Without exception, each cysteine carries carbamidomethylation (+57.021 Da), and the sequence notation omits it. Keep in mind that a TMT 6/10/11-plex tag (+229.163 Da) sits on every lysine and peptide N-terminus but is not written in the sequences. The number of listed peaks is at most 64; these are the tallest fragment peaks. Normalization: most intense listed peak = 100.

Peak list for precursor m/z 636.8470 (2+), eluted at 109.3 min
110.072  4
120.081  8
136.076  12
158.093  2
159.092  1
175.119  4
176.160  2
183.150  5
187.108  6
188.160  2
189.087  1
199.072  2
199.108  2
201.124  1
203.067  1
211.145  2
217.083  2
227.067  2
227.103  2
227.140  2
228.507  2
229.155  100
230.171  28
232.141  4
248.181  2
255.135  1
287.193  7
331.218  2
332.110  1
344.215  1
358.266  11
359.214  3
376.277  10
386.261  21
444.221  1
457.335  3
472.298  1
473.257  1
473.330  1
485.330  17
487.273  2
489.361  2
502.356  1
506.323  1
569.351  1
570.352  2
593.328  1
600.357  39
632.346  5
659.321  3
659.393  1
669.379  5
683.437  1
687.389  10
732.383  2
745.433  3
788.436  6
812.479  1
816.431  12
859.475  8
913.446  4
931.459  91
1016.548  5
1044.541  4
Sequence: GVVDSEDLPL [near certain, 99%]
Modified residues: only the fixed ones; Precursor error: -1.4 ppm; Matched intensity: 76%; Bonds covered: 8 of 9; Residues whose order the peaks leave open: P9-L10
Peaks accounted for: y2+ = 229.155, b7+ = 931.459, b4+ = 600.357, tag ion = 230.171, b2+ = 386.261, b3+ = 485.330, b6+ = 816.431, a2+ = 358.266, b5+ = 687.389, b1+ = 287.193, a6+ = 788.436, b5-H2O+ = 669.379, a8+ = 1016.548, b8+ = 1044.541, b7-H2O+ = 913.446, a3+ = 457.335, int(SE) = 217.083, y2-H2O+ = 211.145, int(SE-H2O) = 199.072, int(DSE) = 332.110, a5+ = 659.393, int(DS) = 203.067, int(SE-CO) = 189.087

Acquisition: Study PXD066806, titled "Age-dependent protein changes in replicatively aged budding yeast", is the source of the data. Sampled organism(s): Saccharomyces cerevisiae. The study asks which nuclear proteins change in abundance in the earliest stages of replicative aging in budding yeast. Nuclei from young daughter cells (about 0-2 generations) and moderately aged mother cells (about 6-7 generations) from mini-chemostat aging devices were compared by TMT proteomics, with 5 biological replicates per group multiplexed together. Sample details: strain: BY4743 (diploid); material: isolated nuclei. The proteins had been digested by trypsin. Spectra were acquired on Q Exactive.